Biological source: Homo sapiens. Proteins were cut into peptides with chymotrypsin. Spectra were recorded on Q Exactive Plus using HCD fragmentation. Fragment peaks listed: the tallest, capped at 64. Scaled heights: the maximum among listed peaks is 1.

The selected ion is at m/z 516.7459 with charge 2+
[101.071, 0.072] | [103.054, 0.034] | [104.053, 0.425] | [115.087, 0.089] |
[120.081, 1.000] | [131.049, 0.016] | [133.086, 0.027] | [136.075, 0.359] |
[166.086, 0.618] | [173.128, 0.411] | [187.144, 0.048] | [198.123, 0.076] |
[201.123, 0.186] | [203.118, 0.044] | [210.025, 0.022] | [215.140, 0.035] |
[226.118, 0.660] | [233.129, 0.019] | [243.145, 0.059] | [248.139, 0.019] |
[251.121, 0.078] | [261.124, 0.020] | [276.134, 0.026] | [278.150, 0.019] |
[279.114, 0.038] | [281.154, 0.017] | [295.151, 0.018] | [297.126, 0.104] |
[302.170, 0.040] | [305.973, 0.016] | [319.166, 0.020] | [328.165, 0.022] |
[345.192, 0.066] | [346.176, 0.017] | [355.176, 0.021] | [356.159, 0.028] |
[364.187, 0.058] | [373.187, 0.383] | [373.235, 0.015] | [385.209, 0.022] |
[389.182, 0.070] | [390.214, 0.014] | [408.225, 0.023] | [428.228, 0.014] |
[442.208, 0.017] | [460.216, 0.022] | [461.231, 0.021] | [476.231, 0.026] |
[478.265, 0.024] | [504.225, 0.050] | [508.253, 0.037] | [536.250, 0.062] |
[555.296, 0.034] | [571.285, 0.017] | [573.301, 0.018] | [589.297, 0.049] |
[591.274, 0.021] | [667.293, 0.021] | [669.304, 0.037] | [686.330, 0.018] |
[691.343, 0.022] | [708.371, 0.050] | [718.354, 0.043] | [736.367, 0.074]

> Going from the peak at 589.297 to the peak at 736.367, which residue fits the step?
The interval measures 147.070 and matches phenylalanine (F), residue mass 147.068.

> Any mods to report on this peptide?
The answer is no.

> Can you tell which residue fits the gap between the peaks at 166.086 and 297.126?
Observed 131.040, residue mass 131.040, matched to methionine (M).

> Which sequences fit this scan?
  SLYPQFMF | 0.99

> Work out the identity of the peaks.
* 101.071 = Q immonium
* 104.053 = M immonium
* 120.081 = F immonium
* 136.075 = Y immonium
* 166.086 = y(1)
* 173.128 = a(2)
* 198.123 = int. PQ-CO
* 201.123 = b(2)
* 226.118 = int. PQ
* 233.129 = int. YP-CO
* 248.139 = int. QF-CO
* 261.124 = int. YP
* 276.134 = int. QF
* 279.114 = y(2)-H2O
* 297.126 = y(2)
* 346.176 = b(3)-H2O
* 364.187 = b(3)
* 373.187 = int. PQF
* 389.182 = int. YPQ
* 504.225 = int. PQFM
* 536.250 = int. YPQF
* 571.285 = b(5)-H2O
* 589.297 = b(5)
* 669.304 = y(5)
* 708.371 = a(6)
* 718.354 = b(6)-H2O
* 736.367 = b(6)

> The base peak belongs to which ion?
Ion: F immonium. m/z: 120.081. Corresponds to the immonium ion of phenylalanine.

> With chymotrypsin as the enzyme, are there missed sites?
2 missed, following L2 and F6.

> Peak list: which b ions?
b2, b3, b5 and b6.

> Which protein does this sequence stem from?
Protein transport protein Sec23A (SEC23A, Q15436), residues 575 to 582; it is shared, with other genes numbering 1.